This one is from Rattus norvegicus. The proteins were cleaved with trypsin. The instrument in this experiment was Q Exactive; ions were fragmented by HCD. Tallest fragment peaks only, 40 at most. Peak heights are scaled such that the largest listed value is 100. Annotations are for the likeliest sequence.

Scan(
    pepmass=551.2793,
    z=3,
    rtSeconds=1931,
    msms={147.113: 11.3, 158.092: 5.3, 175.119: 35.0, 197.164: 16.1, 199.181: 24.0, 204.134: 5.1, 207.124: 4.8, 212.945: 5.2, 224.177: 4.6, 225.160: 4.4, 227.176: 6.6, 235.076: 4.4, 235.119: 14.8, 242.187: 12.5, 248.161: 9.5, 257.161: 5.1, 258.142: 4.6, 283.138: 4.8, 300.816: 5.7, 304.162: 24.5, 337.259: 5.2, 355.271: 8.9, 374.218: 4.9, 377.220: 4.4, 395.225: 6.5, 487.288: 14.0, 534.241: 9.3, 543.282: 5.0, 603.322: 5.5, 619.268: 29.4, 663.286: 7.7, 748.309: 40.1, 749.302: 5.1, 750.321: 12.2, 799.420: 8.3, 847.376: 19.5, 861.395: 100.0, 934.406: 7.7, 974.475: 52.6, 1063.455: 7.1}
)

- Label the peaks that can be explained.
  175.119 y(1) +R, 374.218 y(3) +AQ, 534.241 y(4) +C(cam), 663.286 y(5) +E, 750.321 y(6) +S, 847.376 y(7) +P, 934.406 y(8) +S, 1063.455 y(9) +E, 227.176 b(2) +LL, 355.271 b(3) +K, 158.092 y(1)-NH3, 337.259 b(3)-H2O, 199.181 a(2)

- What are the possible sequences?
  - LLKPHESPSEC(cam)AQR, confident